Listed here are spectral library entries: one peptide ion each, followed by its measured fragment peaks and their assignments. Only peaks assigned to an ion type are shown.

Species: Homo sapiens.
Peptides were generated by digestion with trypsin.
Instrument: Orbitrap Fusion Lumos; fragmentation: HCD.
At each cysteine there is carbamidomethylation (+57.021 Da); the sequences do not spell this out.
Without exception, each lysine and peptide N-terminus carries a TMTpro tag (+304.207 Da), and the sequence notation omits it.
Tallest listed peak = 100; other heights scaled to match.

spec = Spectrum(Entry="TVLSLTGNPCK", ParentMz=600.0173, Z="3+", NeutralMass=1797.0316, mz_values=[159.076, 197.128, 215.139, 230.096, 258.091, 273.119, 284.160, 297.666, 302.171, 305.214, 306.179, 354.705, 406.262, 411.728, 451.320, 477.336, 487.321, 505.331, 590.420, 594.322, 611.351, 618.415, 677.452, 687.436, 705.447, 708.403, 790.535, 800.520, 818.531, 822.448, 862.443, 879.467, 901.569, 919.578, 958.589, 963.489, 976.599, 980.514, 1062.646, 1073.618, 1090.642], intensity_values=[2, 2, 3, 7, 5, 6, 7, 2, 2, 9, 8, 98, 14, 2, 46, 2, 3, 38, 3, 2, 51, 48, 2, 40, 64, 100, 5, 14, 23, 3, 3, 5, 4, 12, 7, 2, 11, 2, 4, 3, 15], ion=["internal TG", "internal LT-H2O", "internal LT", "internal PC-CO", "internal PC", "internal TGN", "internal SLT-H2O", "y2-NH3++", "internal SLT", "cleaved tag", "y2++", "y3++", "b1+", "y4++", "y1+", "a2+", "b2-H2O+", "b2+", "a3+", "y2-NH3+", "y2+", "b3+", "a4+", "b4-H2O+", "b4+", "y3+", "a5+", "b5-H2O+", "b5+", "y4+", "y5-NH3+", "y5+", "b6-H2O+", "b6+", "b7-H2O+", "y6-NH3+", "b7+", "y6+", "a8+", "b8-NH3+", "b8+"])
Match confidence: secure

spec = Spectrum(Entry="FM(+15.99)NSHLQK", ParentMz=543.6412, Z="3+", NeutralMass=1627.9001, mz_values=[110.071, 305.214, 415.264, 424.288, 451.320, 452.283, 460.225, 469.230, 522.308, 525.772, 535.320, 561.368, 562.352, 579.379, 589.802, 599.318, 649.363, 692.463, 713.362, 736.395, 772.399, 782.383, 800.393, 829.522, 873.453, 937.451, 986.538, 1030.598], intensity_values=[85, 17, 18, 39, 69, 22, 13, 34, 77, 9, 9, 13, 37, 100, 4, 16, 27, 76, 21, 60, 10, 10, 42, 12, 16, 8, 6, 4], ion=["imm. H", "cleaved tag", "y4++", "a1+", "y1+", "b1+", "b5-H2O++", "b5++", "precursor-CH4SO+++", "b6++", "b2-CH4SO+", "y2-H2O+", "y2-NH3+", "y2+", "b7++", "b2+", "b3-CH4SO+", "y3+", "b3+", "b4-CH4SO+", "a4+", "b4-H2O+", "b4+", "y4+", "b5-CH4SO+", "b5+", "b6-CH4SO+", "y6+"])
Match confidence: secure

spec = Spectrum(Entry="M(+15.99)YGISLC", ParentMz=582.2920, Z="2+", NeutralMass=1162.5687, mz_values=[136.076, 173.129, 179.049, 183.113, 201.123, 240.134, 258.145, 292.133, 305.215, 379.165, 452.251, 551.316, 587.320, 608.337, 615.314, 644.340, 672.335, 721.421, 757.424, 785.419, 808.453, 844.456, 854.440, 872.451, 921.536, 957.540, 967.525, 985.535], intensity_values=[17, 9, 100, 5, 4, 3, 1, 23, 3, 3, 34, 4, 2, 16, 11, 1, 48, 13, 12, 21, 17, 3, 20, 24, 2, 2, 3, 2], ion=["imm. Y", "internal IS-CO", "y1+", "internal IS-H2O", "internal IS", "internal GIS-H2O", "internal GIS", "y2+", "cleaved tag", "y3+", "b1+", "b2-CH4SO+", "a2+", "b3-CH4SO+", "b2+", "a3+", "b3+", "b4-CH4SO+", "a4+", "b4+", "b5-CH4SO+", "a5+", "b5-H2O+", "b5+", "b6-CH4SO+", "a6+", "b6-H2O+", "b6+"])
Match confidence: secure

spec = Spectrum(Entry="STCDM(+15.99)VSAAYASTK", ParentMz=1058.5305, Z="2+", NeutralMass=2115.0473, mz_values=[305.214, 392.246, 451.320, 493.294, 552.368, 639.400, 710.437, 740.356, 768.352, 851.389, 873.500, 915.385, 944.539, 950.457, 986.467, 1014.457, 1015.574, 1026.532, 1037.488, 1050.025, 1101.486, 1102.606, 1103.609, 1108.525, 1172.523, 1179.562, 1201.672, 1202.678, 1243.560, 1244.566, 1284.713, 1285.715, 1342.625, 1406.626, 1407.625, 1413.657], intensity_values=[30, 49, 88, 25, 67, 87, 79, 18, 87, 20, 73, 23, 37, 29, 9, 26, 35, 100, 22, 18, 19, 55, 61, 33, 20, 44, 14, 19, 28, 43, 22, 29, 20, 18, 21, 13], ion=["cleaved tag", "b1+", "y1+", "b2+", "y2+", "y3+", "y4+", "a4+", "b4+", "b5-CH4SO+", "y5+", "b5+", "y6+", "b6-CH4SO+", "a6+", "b6+", "y7+", "precursor-CH4SO++", "b7-CH4SO+", "precursor-NH3++", "b7+", "y8+", "y8+ isotope", "b8-CH4SO+", "b8+", "b9-CH4SO+", "y9+", "y9+ isotope", "b9+", "b9+ isotope", "y10-CH4SO+", "y10-CH4SO+ isotope", "b10-CH4SO+", "b10+", "b10+ isotope", "b11-CH4SO+"])
Match confidence: secure